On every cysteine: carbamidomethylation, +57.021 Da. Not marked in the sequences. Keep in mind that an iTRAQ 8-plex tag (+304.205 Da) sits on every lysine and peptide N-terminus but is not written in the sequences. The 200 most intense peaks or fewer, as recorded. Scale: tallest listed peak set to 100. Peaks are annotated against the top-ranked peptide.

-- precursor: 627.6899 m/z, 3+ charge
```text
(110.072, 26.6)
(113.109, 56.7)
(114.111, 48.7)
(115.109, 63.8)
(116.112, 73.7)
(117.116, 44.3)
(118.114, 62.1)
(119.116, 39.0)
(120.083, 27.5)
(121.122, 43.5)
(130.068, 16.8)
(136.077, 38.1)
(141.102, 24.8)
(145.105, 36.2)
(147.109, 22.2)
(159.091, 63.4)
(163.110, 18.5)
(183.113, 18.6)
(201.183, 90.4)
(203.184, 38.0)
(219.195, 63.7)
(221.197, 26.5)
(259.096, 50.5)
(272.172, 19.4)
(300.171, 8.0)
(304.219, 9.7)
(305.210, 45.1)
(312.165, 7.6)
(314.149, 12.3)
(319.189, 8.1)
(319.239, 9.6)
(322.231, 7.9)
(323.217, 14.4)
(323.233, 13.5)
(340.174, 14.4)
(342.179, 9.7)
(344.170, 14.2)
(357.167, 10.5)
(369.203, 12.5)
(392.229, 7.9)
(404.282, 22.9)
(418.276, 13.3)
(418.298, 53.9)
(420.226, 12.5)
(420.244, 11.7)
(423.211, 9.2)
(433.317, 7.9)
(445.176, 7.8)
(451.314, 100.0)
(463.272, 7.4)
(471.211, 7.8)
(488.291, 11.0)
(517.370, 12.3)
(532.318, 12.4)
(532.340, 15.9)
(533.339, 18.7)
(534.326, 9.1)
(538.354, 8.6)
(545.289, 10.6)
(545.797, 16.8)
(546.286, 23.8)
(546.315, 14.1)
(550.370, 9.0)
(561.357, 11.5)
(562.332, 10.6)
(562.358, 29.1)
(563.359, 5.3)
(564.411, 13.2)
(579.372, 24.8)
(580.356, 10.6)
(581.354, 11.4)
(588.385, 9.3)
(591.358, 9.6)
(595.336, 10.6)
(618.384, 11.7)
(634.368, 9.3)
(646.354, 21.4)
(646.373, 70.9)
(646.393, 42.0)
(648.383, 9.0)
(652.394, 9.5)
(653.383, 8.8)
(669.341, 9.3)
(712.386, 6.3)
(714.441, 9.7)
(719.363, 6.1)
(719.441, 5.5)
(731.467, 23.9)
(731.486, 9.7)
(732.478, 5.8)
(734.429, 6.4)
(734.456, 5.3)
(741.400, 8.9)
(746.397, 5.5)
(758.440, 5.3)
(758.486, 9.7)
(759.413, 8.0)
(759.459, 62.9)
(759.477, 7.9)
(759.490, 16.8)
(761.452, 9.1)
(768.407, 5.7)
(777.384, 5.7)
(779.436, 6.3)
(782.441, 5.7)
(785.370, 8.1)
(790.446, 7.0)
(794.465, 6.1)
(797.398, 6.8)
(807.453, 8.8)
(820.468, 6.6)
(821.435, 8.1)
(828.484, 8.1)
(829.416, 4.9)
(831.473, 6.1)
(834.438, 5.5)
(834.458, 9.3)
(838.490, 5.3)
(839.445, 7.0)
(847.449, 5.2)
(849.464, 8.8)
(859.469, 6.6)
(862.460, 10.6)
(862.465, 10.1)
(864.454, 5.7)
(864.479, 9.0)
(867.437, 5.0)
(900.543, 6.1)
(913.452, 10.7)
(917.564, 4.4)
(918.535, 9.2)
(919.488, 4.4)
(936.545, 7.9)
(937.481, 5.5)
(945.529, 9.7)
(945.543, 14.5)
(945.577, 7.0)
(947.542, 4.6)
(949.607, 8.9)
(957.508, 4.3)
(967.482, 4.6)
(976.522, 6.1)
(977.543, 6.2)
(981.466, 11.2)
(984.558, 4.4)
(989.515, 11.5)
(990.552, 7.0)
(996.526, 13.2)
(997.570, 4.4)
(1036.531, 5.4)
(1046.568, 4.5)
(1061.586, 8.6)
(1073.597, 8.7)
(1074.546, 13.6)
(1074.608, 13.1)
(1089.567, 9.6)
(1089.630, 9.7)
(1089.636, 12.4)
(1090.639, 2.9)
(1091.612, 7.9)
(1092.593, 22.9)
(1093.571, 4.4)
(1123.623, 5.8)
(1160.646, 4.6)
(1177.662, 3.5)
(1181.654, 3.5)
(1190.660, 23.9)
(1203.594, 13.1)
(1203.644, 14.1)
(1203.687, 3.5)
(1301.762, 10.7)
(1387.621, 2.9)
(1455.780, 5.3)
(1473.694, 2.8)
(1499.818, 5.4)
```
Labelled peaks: y1 at 451.314 | y2 at 579.372 | y5 at 936.545 | b1 at 418.298 | b2 at 532.340 | b3 at 646.373 | b4 at 759.459 | b5 at 945.543 | b6 at 1074.608 | b7 at 1203.644 | y2-NH3 at 562.358 | y4-NH3 at 790.446 | y5-H2O at 918.535 | y5-NH3 at 919.488 | a3 at 618.384 | a4 at 731.467 | int NNL at 342.179 | imm W at 159.091 | intact tag at 305.210 | reporter at 113.109 | reporter at 114.111 | reporter at 115.109 | reporter at 116.112 | reporter at 117.116 | reporter at 118.114 | reporter at 119.116 | reporter at 121.122 | y2-NH3 isotope at 563.359
Matches:
1. INNLWEEVQK [0.99]
PTMs: only the fixed ones
Monoisotopic mass: 1880.0617 Da
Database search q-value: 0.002
Order taken from the database: none

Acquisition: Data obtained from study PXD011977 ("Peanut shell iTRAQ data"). In terms of species, the sample is from Arachis hypogaea. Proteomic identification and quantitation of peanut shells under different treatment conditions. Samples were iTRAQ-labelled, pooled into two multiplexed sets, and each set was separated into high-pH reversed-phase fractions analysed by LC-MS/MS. Experimental condition: run type: fraction series; material: shell; extract: high-pH reversed-phase peptide fraction; itraq channels: mixed treatment conditions. For digestion, trypsin was used. Spectra were acquired on TripleTOF 5600.